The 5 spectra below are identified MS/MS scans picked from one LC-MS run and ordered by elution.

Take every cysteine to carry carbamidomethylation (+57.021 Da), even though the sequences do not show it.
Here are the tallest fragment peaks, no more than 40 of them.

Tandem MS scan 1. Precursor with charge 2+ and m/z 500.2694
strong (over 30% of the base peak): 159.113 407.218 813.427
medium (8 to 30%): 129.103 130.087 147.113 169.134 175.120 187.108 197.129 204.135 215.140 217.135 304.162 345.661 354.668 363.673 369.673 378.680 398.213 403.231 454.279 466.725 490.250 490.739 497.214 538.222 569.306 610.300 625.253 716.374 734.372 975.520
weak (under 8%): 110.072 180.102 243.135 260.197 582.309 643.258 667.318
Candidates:
1) SVPFDHLGK	0.99
Chemical formula: C46H70N12O13
Error: +5.7 ppm
Organism: Homo sapiens
Measured neutral mass: 998.524 Da
Residues whose order the peaks leave open: S1-V2, H6-L7
Fragment matches:
- 110.072: immonium H
- 129.103: y1-18
- 130.087: y1-17
- 147.113: y1
- 159.113: a2
- 169.134: int. VP-28
- 187.108: b2
- 197.129: int. VP
- 204.135: y2
- 398.213: y7-18^2
- 407.218: y7^2
- 454.279: y4
- 497.214: int. PFDH
- 569.306: y5
- 610.300: int. PFDHL
- 667.318: int. PFDHLG
- 716.374: y6
- 813.427: y7

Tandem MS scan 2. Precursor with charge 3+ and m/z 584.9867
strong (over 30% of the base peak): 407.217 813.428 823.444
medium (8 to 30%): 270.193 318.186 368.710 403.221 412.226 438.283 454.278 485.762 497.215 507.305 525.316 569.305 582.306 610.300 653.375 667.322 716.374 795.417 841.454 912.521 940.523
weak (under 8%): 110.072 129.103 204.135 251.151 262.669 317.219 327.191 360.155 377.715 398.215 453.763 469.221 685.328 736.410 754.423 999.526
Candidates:
1) RIPASQTSVPFDHLGK	0.99
Chemical formula: C78H125N23O23
Error: +3.6 ppm
Organism: Homo sapiens
Measured neutral mass: 1751.938 Da
Residues whose order the peaks leave open: R1-I2, P3-A4, G15-K16
Fragment matches:
- 110.072: immonium H
- 129.103: y1-18
- 204.135: y2
- 251.151: int. HL
- 270.193: b2
- 317.219: y3
- 318.186: b6-18^2
- 327.191: b6^2
- 360.155: int. PFD
- 368.710: b7-18^2
- 377.715: b7^2
- 398.215: y7-18^2
- 407.217: y7^2
- 412.226: b8-18^2
- 438.283: b4
- 454.278: y4
- 497.215: int. PFDH
- 507.305: b5-18
- 525.316: b5
- 569.305: y5
- 610.300: int. PFDHL
- 653.375: b6
- 667.322: int. PFDHLG
- 716.374: y6
- 736.410: b7-18
- 754.423: b7
- 795.417: y7-18
- 813.428: y7
- 823.444: b8-18
- 841.454: b8
- 940.523: b9
- 999.526: y9

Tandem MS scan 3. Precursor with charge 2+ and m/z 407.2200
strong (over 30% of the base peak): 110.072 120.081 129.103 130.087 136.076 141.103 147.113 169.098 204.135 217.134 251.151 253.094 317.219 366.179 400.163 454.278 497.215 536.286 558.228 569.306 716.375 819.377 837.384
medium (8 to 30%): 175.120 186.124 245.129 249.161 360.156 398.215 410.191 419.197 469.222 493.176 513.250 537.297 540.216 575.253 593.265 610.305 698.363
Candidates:
1) PFDHLGK	0.99
Chemical formula: C38H56N10O10
Error: +9.0 ppm
Organism: Homo sapiens
Measured neutral mass: 812.425 Da
Residues whose order the peaks leave open: none
Fragment matches:
- 110.072: immonium H
- 120.081: immonium F
- 129.103: y1-18
- 130.087: y1-17
- 147.113: y1
- 186.124: y2-18
- 204.135: y2
- 217.134: a2
- 245.129: b2
- 251.151: int. HL
- 253.094: int. DH
- 317.219: y3
- 360.156: b3
- 366.179: int. DHL
- 398.215: precursor-18^2
- 400.163: int. FDH
- 454.278: y4
- 469.222: a4
- 497.215: b4
- 513.250: int. FDHL
- 569.306: y5
- 610.305: b5
- 698.363: y6-18
- 716.375: y6

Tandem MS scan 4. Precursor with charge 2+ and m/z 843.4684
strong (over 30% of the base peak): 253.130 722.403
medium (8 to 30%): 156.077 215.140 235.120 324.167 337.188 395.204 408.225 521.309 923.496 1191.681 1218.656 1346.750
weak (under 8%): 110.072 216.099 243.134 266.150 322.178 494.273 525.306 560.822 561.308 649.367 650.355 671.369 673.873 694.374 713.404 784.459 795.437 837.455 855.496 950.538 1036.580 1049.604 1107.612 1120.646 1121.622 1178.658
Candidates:
1) ELPPAAAIGATSLVAAPH	0.99
Chemical formula: C76H124N20O23
Error: +4.4 ppm
Organism: Homo sapiens
Measured neutral mass: 1684.922 Da
Residues whose order the peaks leave open: E1-L2, P4-A5, G9-A10, T11-L13
Fragment matches:
- 110.072: immonium H
- 156.077: y1
- 215.140: a2
- 235.120: y2-18
- 243.134: b2
- 253.130: y2
- 266.150: int. PPA
- 322.178: b3-18
- 324.167: y3
- 337.188: int. PPAA
- 395.204: y4
- 408.225: int. PPAAA
- 494.273: y5
- 521.309: int. PPAAAI
- 561.308: b6-18
- 650.355: b7
- 673.873: y15^2
- 713.404: y16-18^2
- 722.403: y16^2
- 795.437: y8
- 923.496: y10
- 1036.580: y11
- 1107.612: y12
- 1178.658: y13
- 1346.750: y15

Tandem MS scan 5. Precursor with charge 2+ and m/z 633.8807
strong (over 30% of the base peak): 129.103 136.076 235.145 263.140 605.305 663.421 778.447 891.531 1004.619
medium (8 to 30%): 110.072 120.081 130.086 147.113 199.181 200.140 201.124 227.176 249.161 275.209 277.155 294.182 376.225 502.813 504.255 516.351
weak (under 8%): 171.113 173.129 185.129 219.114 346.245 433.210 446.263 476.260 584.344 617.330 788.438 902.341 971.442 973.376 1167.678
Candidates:
1) VYIIDFGLAKK	0.99
Chemical formula: C62H99N13O15
Error: +6.7 ppm
Measured neutral mass: 1265.747 Da
Residues whose order the peaks leave open: G7-L8
Fragment matches:
- 120.081: immonium F
- 129.103: y1-18
- 130.086: y1-17
- 136.076: immonium Y
- 147.113: y1
- 171.113: int. GL
- 185.129: int. LA
- 199.181: int. II-28
- 200.140: int. AK
- 227.176: int. II
- 235.145: a2
- 249.161: int. YI-28
- 263.140: b2
- 275.209: y2
- 277.155: int. YI
- 346.245: y3
- 376.225: b3
- 433.210: int. IDFG
- 502.813: y9^2
- 516.351: y5
- 584.344: y10^2
- 663.421: y6
- 778.447: y7
- 891.531: y8
- 1004.619: y9
- 1167.678: y10

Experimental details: Species of origin: Homo sapiens. The technique used to fragment the peptides was HCD.